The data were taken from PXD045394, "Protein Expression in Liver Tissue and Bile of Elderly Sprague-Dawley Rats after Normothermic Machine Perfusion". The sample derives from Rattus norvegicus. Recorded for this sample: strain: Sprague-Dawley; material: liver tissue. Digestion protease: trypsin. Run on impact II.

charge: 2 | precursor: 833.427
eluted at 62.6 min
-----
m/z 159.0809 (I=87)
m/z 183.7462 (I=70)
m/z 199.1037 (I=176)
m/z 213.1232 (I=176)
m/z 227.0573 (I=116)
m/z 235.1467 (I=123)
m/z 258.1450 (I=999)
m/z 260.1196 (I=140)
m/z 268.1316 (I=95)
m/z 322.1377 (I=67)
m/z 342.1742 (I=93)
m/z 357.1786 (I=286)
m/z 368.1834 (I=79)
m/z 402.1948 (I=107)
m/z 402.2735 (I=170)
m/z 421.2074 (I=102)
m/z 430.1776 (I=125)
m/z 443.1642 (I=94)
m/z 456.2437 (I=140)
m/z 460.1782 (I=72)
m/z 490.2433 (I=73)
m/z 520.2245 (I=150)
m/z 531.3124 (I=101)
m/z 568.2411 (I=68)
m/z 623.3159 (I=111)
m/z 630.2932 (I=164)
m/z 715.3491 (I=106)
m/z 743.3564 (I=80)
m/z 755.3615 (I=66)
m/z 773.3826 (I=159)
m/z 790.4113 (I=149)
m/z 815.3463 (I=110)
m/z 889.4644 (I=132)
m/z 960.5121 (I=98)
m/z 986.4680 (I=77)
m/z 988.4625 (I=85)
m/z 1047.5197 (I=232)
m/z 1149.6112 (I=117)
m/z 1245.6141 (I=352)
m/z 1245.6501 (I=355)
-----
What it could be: {"SAVYPTSAVQMEAALK": "very likely"}
Chemical formula: C73H120N18O24S
Explained intensity: 42%
Residues the ladder does not order: S1-V3, P5-S7, A8-V9, Q10-M11, A13-K16
Ion assignments: 258.15 b3; 357.18 PTSA internal; 402.27 y4; 421.21 b4; 456.24 PTSAV internal; 531.31 y5; 773.38 y7-NH3; 790.41 y7; 960.51 y9; 1245.65 y12